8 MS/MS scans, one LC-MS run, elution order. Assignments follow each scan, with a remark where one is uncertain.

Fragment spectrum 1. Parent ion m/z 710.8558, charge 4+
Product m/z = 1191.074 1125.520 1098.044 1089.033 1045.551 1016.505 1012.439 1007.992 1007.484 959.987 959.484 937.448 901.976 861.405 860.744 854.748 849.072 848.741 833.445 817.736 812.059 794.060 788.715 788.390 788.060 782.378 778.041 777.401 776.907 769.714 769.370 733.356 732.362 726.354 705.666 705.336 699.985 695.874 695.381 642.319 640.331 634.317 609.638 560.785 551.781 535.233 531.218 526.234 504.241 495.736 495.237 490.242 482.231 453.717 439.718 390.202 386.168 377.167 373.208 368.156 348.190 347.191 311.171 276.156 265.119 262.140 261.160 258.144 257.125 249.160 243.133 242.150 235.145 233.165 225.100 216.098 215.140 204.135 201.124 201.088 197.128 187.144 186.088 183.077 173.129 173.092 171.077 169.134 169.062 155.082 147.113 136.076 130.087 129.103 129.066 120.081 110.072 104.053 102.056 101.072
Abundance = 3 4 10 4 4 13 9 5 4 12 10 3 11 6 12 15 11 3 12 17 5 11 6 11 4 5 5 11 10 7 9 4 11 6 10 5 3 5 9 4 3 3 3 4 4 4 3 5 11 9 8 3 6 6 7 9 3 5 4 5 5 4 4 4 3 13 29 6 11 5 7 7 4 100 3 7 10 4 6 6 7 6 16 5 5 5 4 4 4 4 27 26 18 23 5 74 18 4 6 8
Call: FIEAGQYNN[Deamidated]HLYGTSVQSVREVAEK
Est. probability: 0.85
Competing matches: FIEAGQYN[Deamidated]NHLYGTSVQSVREVAEK 0.15
Positional isomers that this scan does not fully resolve.
Calculated monoisotopic mass: 2839.3777 Da
Explained intensity: 64%
Protein: Disks large homolog 1 (DLG1, Q12959)
Species: Homo sapiens
Observed mass: 2839.394 Da
Peaks accounted for (first sequence):
ion	m/z
a2	233.165
immonium F	120.081
b2	261.160
y1	147.113
immonium Y	136.076
y1-18	129.103
y1-17	130.087
immonium H	110.072
y22(3+)	817.736
int. GQ	186.088
y18(2+)	1016.505
y17(2+) 13C	959.987
y15(2+)	833.445
y23(3+)	860.744
int. AGQ	257.125
y19(3+)	732.362
y21(3+)	794.060
y16(2+)	901.976
y14(2+)	776.907
y19(2+)	1098.044
int. IE-28	215.140
y17(2+)	959.484
y13(2+)	695.381
b3	390.202
immonium Q	101.072
int. QS	216.098
int. IE	243.133
immonium E	102.056
int. EA	201.088
y2-18	258.144
y18-17(2+)	1007.992
int. EA-28	173.092
int. EA-18	183.077
int. AG	129.066
y19-18(2+)	1089.033
y9	1045.551
y2	276.156
y18-18(2+)	1007.484
y3	347.191
int. EAGQ	386.168

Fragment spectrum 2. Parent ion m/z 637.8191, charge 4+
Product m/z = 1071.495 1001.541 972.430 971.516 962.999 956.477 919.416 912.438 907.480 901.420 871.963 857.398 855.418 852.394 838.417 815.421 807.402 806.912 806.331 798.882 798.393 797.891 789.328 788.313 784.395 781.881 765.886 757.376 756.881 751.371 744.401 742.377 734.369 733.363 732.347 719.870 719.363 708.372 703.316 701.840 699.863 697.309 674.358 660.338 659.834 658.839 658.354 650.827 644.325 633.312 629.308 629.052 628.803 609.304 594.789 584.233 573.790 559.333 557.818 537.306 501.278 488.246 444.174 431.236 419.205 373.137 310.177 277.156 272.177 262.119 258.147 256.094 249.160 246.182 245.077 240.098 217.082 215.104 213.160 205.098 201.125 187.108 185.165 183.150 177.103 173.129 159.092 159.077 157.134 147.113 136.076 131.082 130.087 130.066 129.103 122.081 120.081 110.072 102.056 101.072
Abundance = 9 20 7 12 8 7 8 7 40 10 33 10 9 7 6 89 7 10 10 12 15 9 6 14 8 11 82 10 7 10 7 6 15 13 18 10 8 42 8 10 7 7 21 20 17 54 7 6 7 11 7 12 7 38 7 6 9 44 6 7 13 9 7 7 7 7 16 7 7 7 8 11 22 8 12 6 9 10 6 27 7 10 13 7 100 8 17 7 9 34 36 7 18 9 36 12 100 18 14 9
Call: GFGTDEQAIVDVVAN[Deamidated]RSNDQRQK
Est. probability: 0.50
Competing matches: GFGTDEQAIVDVVANRSN[Deamidated]DQRQK 0.50
Positional isomers that this scan does not fully resolve.
Protein: Annexin A7 (ANXA7, P20073)
Species: Homo sapiens
Observed mass: 2547.247 Da
Peaks accounted for (first sequence):
ion	m/z
a2	177.103
immonium F	120.081
y14(2+)	815.421
y13(2+)	765.886
y11(2+)	658.839
y4	559.333
y12(2+)	708.372
y16(2+)	907.480
y10(2+)	609.304
y1-18	129.103
y1	147.113
y15(2+)	871.963
b2	205.098
y5	674.358
y1-17	130.087
immonium E	102.056
int. IV-28	185.165
int. DE	245.077
y17(2+)	971.516
prec-18(4+)	633.312
int. VD	215.104
int. VD-28	187.108
b8	806.331
y14-17(2+)	806.912
y13-17(2+)	757.376
y9(2+)	573.790
immonium Q	101.072
int. TD	217.082
y2-17	258.147
y17-17(2+)	962.999
b9	919.416
int. GT	159.077
int. DEQ	373.137
y13-18(2+)	756.881
y12-17(2+)	699.863
int. DEQA	444.174
b3	262.119
int. GT-28	131.082
int. IV	213.160

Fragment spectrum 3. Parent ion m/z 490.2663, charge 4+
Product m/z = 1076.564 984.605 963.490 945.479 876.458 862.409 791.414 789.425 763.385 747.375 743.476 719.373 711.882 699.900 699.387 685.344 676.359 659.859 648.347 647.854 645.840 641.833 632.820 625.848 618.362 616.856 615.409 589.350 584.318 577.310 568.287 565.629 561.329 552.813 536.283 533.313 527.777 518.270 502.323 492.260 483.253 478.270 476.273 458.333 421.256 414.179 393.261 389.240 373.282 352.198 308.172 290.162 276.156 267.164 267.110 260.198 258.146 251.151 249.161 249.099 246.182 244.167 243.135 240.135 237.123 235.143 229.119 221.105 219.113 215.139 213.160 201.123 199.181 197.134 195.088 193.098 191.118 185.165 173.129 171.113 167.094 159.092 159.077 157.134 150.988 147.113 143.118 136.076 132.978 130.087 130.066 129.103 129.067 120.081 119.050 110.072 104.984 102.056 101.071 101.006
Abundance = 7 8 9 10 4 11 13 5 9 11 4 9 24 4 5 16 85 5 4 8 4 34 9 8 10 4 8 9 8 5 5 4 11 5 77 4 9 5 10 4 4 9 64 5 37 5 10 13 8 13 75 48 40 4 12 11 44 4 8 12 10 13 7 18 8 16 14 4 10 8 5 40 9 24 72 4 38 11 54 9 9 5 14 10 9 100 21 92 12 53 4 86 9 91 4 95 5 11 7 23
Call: HGLIN[Deamidated]AGYRAIDSLSIEK
Est. probability: 0.99
Competing matches: none in contention
Calculated monoisotopic mass: 1957.0269 Da
Explained intensity: 68%
Protein: Sarcosine dehydrogenase, mitochondrial (SARDH, Q9UL12)
Species: Homo sapiens
Observed mass: 1957.036 Da
Peaks accounted for:
ion	m/z
y1	147.113
immonium H	110.072
immonium Y	136.076
y1-18	129.103
y12(2+)	676.359
b5	536.283
b3	308.172
b2	195.088
y4	476.273
int. SL-28	173.129
y1-17	130.087
b3-18	290.162
y2-18	258.146
int. SL	201.123
y2	276.156
b4	421.256
b12(2+)	641.833
y13(2+)	711.882
int. GL-28	143.118
b13(2+)	685.344
int. IN[Deamidated]	229.119
y3	389.240
y7	791.414
immonium E	102.056
a4	393.261
a2	167.094
b12-18(2+)	632.820
int. GL	171.113
b10(2+)	527.777
y5	589.350
int. AG	129.067
b11(2+)	584.318
int. IE-28	215.139
y11(2+)	647.854
int. AG-28	101.071
int. IE	243.135
b5-18	518.270
b9-18(2+)	483.253
y2-17(2+)	130.066
b9(2+)	492.260

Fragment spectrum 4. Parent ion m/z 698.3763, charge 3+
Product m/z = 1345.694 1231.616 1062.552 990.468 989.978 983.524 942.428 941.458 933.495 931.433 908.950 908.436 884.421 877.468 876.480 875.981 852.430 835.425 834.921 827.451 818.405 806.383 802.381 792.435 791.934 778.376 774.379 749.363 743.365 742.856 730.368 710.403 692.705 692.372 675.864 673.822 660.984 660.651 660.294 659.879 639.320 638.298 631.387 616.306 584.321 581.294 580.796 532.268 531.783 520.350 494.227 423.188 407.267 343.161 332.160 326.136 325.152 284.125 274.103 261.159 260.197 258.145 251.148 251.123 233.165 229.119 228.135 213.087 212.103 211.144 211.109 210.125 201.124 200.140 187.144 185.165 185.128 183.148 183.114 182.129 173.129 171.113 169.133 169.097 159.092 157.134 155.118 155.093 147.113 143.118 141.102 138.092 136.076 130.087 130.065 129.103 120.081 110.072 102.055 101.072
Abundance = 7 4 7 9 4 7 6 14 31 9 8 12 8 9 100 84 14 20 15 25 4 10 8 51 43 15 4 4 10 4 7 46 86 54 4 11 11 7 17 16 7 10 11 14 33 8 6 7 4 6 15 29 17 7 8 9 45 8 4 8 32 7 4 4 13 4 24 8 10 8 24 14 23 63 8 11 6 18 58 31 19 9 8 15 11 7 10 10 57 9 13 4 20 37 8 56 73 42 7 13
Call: QVDPAYTGRVGASEAALFLK
Est. probability: 0.99
Competing matches: none in contention
Calculated monoisotopic mass: 2092.0953 Da
Explained intensity: 68%
Protein: Epidermal growth factor receptor substrate 15-like 1 (EPS15L1, Q9UBC2)
Species: Homo sapiens
Observed mass: 2092.107 Da
Peaks accounted for:
ion	m/z
y17(2+) 13C	876.480
prec-17(3+)	692.705
y17(2+)	875.981
immonium F	120.081
a2	200.140
y1	147.113
y1-18	129.103
prec-18(3+)	692.372
y15(2+) 13C	792.435
y14(2+)	710.403
b3-18	325.152
y15(2+)	791.934
y1-17	130.087
y17(3+)	584.321
y2	260.197
y18(2+)	933.495
b4-17	423.188
y16(2+)	827.451
b2-17	211.109
b2	228.135
b17-18(2+) 13C	835.425
immonium Y	136.076
y3	407.267
y13(2+)	659.879
b5-17	494.227
int. PA	169.097
b17-18(2+)	834.921
b16-18(2+)	778.376
b2-18	210.125
a1	101.072
int. LF-28	233.165
int. PA-28	141.102
b3-17	326.136
int. DP	213.087
int. PAY	332.160
b18-17(2+)	908.950
int. LF	261.159
int. DPA	284.125
immonium E	102.055
int. AL-28	157.134
b3	343.161
y4	520.350
int. AL	185.128
b15-18(2+)	742.856

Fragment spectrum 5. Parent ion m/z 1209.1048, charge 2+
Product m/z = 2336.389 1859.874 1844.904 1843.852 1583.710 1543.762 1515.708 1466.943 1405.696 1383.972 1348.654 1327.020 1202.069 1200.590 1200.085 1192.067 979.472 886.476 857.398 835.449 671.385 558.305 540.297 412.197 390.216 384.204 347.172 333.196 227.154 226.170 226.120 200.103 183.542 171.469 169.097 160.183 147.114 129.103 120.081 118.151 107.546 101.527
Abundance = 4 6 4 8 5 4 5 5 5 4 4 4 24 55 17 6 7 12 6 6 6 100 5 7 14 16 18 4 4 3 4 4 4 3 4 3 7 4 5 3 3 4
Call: QAFITAQN[Deamidated]HGYALDNTLPAGWK
Est. probability: 0.55
Competing matches: QAFITAQ[Deamidated]NHGYALDNTLPAGWK 0.35
Positional isomers that this scan does not fully resolve.
Protein: Carbamoyl-phosphate synthase [ammonia], mitochondrial (CPS1, P31327)
Species: Homo sapiens
Observed mass: 2416.195 Da
Peaks accounted for (first sequence):
ion	m/z
y5	558.305
prec-17(2+)	1200.590
b3	347.172
prec-18(2+)	1200.085
y3	390.216
y8	886.476
y1	147.114
y18(2+)	979.472
int. PAGW	412.197
b17	1859.874
y6	671.385
y13	1405.696
immonium F	120.081
y2	333.196
b2	200.103
y1-18	129.103
int. PAG	226.120
int. PA	169.097

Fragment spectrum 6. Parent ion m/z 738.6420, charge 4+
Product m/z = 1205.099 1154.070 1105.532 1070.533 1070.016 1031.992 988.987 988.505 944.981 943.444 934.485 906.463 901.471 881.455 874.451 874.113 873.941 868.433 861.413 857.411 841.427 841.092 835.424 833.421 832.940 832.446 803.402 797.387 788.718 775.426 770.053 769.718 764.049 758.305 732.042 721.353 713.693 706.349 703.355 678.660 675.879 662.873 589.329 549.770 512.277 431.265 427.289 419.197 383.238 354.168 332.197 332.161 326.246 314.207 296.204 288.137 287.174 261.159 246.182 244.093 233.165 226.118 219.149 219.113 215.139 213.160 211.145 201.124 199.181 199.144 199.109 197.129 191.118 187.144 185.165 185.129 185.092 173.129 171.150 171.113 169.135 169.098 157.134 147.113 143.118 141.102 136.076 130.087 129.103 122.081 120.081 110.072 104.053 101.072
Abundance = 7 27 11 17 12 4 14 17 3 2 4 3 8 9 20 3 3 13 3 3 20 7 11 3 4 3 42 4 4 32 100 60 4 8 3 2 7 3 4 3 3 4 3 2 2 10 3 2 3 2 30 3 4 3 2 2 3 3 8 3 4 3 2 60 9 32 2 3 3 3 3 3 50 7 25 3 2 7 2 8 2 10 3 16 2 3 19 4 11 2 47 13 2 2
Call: AFIVLTPAYSSHDPEALTRELQEHVK
Est. probability: 0.99
Competing matches: none in contention
Calculated monoisotopic mass: 2950.5189 Da
Explained intensity: 78%
Protein: Acyl-coenzyme A synthetase ACSM5, mitochondrial (ACSM5, Q6NUN0)
Species: Homo sapiens
Observed mass: 2950.539 Da
Peaks accounted for:
ion	m/z
y20(3+) 13C	770.053
b2	219.113
y20(3+)	769.718
a2	191.118
immonium F	120.081
y21(3+)	803.402
y13(2+)	775.426
int. IV	213.160
b3	332.197
y20(2+)	1154.070
int. IV-28	185.165
b16-18(2+)	841.427
immonium Y	136.076
y17(2+)	988.505
y1	147.113
immonium H	110.072
y18(2+)	1070.016
y1-18	129.103
y19(2+)	1105.532
int. PA	169.098
b4	431.265
int. LT	215.139
int. TP-28	171.113
y15(2+)	901.471
y2	246.182
y22(3+)	841.092
int. LT-28	187.144
y18(3+)	713.693
y1-17	130.087
y14(2+)	832.940
int. FI-28	233.165
int. IVL	326.246
y16(2+)	944.981
int. TP	199.109
int. PAY	332.161
int. LT-18	197.129
y3	383.238
int. PA-28	141.102
int. FI	261.159
int. AL-28	157.134
int. AL	185.129
y23(3+)	874.113
int. IVLT	427.289
int. VLT	314.207
y4	512.277
int. PAYS	419.197
immonium Q	101.072

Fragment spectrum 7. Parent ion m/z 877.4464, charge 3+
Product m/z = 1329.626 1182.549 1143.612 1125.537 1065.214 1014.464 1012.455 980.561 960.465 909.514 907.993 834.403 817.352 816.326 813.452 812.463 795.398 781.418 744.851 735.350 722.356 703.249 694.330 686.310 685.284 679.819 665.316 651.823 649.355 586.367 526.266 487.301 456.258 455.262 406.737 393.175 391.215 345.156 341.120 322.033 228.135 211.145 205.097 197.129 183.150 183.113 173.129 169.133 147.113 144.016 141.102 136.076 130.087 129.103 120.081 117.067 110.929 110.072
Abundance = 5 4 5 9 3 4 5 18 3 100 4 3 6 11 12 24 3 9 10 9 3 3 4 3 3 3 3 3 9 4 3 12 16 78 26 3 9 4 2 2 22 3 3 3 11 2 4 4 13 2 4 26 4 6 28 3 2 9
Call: LN[Deamidated]DGHFMPVLGFGTYAPPEVPRSK
Est. probability: 0.99
Competing matches: none in contention
Calculated monoisotopic mass: 2629.2999 Da
Explained intensity: 72%
Protein: Aldo-keto reductase family 1 member C3 (AKR1C3, P42330)
Species: Homo sapiens
Observed mass: 2629.317 Da
Peaks accounted for:
ion	m/z
y8	909.514
y8(2+)	455.262
immonium F	120.081
immonium Y	136.076
y7(2+)	406.737
y7	812.463
y9	980.561
y1	147.113
y4	487.301
b7	816.326
b14-18(2+)	735.350
immonium H	110.072
b10	1125.537
y1-18	129.103
b9	1012.455
b12	1329.626
y10	1143.612
y17(2+)	907.993
int. PV-28	169.133
y1-17	130.087
b11	1182.549
b19-17(2+)	1014.464
y5	586.367
b12(2+)	665.316
int. GTYA	393.175
int. PV	197.129
b6	685.284
int. GF	205.097

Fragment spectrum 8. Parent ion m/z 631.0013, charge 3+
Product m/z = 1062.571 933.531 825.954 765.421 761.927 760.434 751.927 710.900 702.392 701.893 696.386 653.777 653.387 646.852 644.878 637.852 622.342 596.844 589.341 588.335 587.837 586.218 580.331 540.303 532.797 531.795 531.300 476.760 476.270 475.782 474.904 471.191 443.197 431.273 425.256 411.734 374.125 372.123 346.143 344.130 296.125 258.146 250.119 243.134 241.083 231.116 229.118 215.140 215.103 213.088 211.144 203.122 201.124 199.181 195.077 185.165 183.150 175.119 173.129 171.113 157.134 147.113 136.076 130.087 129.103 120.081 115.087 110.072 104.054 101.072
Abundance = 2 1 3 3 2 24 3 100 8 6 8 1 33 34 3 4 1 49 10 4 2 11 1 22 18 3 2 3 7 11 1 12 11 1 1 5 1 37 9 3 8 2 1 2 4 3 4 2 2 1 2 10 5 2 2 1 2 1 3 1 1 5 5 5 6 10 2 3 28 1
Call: [Gln->pyro-Glu]-QEMVDIIETVYRGARK
Est. probability: 0.99
Competing matches: none in contention
Calculated monoisotopic mass: 1889.9669 Da
Explained intensity: 77%
Protein: Thioredoxin-like protein 4A (TXNL4A, P83876)
Species: Homo sapiens
Observed mass: 1889.982 Da
Peaks accounted for:
ion	m/z
y12(2+)	710.900
y10(2+)	596.844
b3	372.123
y11(2+)	653.387
immonium M	104.054
y13(2+)	760.434
y9(2+)	540.303
b4	471.191
y8(2+)	475.782
a4	443.197
b5	586.218
int. MV-28	203.122
int. MVD	346.143
y12-17(2+)	702.392
y1-18	129.103
y12-18(2+)	701.893
y1	147.113
int. TV	201.124
y1-17	130.087
immonium Y	136.076
y10-17(2+)	588.335
int. DI	229.118
b2	241.083
y14(2+)	825.954
int. TV-28	173.129
y11-17(2+)	644.878
int. MV	231.116
y9-17(2+)	531.795
a3	344.130
y13-17(2+)	751.927
y9-17	1062.571
y10-18(2+)	587.837
int. VD	215.103
int. IE-28	215.140
y9-18(2+)	531.300
int. IE	243.134
y8-17	933.531
y4	431.273
a2	213.088
immonium Q	101.072
y7(2+)	425.256

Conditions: The sample was prepared from Homo sapiens. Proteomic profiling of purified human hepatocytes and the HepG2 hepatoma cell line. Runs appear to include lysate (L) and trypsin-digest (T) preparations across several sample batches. Recorded for this sample: method: Q Exactive, LC-MS/MS. Digest: trypsin. The fragments were produced by HCD.